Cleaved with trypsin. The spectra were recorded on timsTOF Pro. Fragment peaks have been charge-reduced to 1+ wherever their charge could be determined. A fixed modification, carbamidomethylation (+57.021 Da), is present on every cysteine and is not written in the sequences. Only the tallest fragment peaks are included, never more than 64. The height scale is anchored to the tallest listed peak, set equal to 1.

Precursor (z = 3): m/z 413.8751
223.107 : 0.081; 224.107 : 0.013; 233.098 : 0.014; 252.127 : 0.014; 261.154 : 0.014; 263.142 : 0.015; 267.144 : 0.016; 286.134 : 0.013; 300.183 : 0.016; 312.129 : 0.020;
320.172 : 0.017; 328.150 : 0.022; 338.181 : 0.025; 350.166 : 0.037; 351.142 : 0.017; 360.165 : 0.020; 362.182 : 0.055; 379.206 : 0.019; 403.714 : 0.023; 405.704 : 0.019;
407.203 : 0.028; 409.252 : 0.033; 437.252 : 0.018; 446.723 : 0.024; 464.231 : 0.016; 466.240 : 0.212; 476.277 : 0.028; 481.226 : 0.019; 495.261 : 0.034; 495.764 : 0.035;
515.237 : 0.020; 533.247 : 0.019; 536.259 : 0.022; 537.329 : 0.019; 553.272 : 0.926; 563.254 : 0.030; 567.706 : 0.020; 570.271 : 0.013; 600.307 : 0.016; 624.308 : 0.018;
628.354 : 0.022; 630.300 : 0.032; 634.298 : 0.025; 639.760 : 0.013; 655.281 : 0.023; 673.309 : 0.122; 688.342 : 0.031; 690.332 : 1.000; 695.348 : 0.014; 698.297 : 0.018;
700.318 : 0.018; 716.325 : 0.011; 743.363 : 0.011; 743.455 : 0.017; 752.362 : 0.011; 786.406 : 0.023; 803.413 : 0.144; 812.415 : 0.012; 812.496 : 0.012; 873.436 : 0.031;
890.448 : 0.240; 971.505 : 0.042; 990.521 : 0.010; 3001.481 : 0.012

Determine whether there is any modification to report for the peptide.
No reportable modification.

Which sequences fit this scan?
1) SYVSIHSSGFR | 0.99

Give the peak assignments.
a2: 223.107
int HSS: 312.129
int SIH-18: 320.172
int SIH: 338.181
b3: 350.166
y3-17: 362.182
y3: 379.206
int VSIH: 437.252
y4: 466.240
y9^2+: 495.261
y9^2+ isotope: 495.764
b10^2+: 533.247
y5: 553.272
y6-17: 673.309
y6: 690.332
y7: 803.413
y8: 890.448
y9-18: 971.505

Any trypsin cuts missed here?
Missed cleavages: none.